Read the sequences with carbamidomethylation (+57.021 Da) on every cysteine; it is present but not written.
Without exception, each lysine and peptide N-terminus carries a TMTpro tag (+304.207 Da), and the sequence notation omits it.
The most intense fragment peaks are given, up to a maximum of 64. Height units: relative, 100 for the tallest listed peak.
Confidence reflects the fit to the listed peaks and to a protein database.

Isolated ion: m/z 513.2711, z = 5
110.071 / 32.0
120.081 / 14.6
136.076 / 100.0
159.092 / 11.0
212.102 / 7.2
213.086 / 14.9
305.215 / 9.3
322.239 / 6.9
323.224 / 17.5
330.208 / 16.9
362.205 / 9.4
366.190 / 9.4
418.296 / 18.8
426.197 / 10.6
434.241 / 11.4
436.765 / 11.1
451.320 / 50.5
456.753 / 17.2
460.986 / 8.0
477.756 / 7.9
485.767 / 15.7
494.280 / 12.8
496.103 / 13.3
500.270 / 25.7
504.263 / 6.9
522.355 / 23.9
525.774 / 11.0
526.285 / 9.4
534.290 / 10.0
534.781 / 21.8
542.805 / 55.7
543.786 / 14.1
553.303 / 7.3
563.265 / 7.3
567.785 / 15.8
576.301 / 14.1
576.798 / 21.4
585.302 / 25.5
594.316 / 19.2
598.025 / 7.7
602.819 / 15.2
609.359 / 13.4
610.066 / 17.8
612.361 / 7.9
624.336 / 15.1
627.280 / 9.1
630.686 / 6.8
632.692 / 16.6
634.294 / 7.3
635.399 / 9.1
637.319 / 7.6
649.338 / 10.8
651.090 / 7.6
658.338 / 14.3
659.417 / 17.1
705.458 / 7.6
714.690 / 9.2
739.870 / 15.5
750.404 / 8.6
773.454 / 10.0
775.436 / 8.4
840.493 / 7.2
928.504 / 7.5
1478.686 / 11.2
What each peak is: 451.320 -> y1 | 522.355 -> y2 | 659.417 -> y3 | 330.208 -> y3^2 | 773.454 -> y4 | 436.765 -> y5^2 | 494.280 -> y6^2 | 542.805 -> y7^2 | 362.205 -> y7^3 | 624.336 -> y8^2 | 418.296 -> b1 | 775.436 -> b4 | 456.753 -> b5^2 | 500.270 -> b6^2 | 543.786 -> b7^2 | 594.316 -> b8^2 | 658.338 -> b9^2 | 739.870 -> b10^2 | 485.767 -> y6-NH3^2 | 534.290 -> y7-NH3^2 | 534.781 -> b7-H2O^2 | 585.302 -> b8-H2O^2 | 649.338 -> b9-H2O^2 | 213.086 -> int. PD | 426.197 -> int. PDVN | 634.294 -> int. PDVNHA | 110.071 -> imm H | 136.076 -> imm Y | 159.092 -> imm W | 305.215 -> cleaved tag
Possible identities: {"IWGNHSSTQYPDVNHAK": 0.99}
Protein match: Malate dehydrogenase, cytoplasmic (MDH1, P40925); Location: 183-199; Organism: Homo sapiens; Specificity: one end was not made by the enzyme; Stretches of unproven order: W2-N4

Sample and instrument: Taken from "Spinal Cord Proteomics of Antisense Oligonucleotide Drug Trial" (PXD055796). Sample organism: Homo sapiens. Sample details: run type: fraction series; material: spinal cord tissue; extract: high-pH reversed-phase peptide fraction; fraction: 06. Peptides were generated by digestion with trypsin. Peptides were fragmented with HCD and the spectra were recorded on Orbitrap Astral.